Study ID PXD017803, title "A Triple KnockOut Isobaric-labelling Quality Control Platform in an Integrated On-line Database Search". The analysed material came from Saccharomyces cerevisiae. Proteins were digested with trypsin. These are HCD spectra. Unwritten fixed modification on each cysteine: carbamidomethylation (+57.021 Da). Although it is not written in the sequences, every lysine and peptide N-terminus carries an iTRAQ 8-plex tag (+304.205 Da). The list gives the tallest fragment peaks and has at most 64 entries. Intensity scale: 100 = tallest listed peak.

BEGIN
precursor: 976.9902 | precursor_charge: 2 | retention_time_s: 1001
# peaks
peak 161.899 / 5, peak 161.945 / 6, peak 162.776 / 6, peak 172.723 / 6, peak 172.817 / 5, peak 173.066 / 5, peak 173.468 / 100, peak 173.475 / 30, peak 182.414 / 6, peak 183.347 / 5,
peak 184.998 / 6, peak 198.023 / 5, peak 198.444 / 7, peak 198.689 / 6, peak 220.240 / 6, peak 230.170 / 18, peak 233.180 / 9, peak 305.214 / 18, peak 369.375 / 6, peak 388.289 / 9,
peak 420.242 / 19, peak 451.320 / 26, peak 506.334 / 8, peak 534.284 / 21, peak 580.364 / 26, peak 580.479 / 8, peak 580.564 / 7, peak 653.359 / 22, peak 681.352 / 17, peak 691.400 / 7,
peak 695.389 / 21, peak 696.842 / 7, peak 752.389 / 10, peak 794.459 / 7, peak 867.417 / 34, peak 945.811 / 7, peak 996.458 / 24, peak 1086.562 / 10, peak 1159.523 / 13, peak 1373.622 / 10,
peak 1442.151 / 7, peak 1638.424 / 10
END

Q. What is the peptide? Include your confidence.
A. DNFADEYVDEK (prob. 99%)

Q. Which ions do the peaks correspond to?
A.
* 305.214 = cleaved tag
* 420.242 = b1
* 451.320 = y1
* 534.284 = b2
* 580.364 = y2
* 653.359 = a3
* 681.352 = b3
* 695.389 = y3
* 752.389 = b4
* 794.459 = y4
* 867.417 = b5
* 996.458 = b6
* 1086.562 = y6
* 1159.523 = b7
* 1373.622 = b9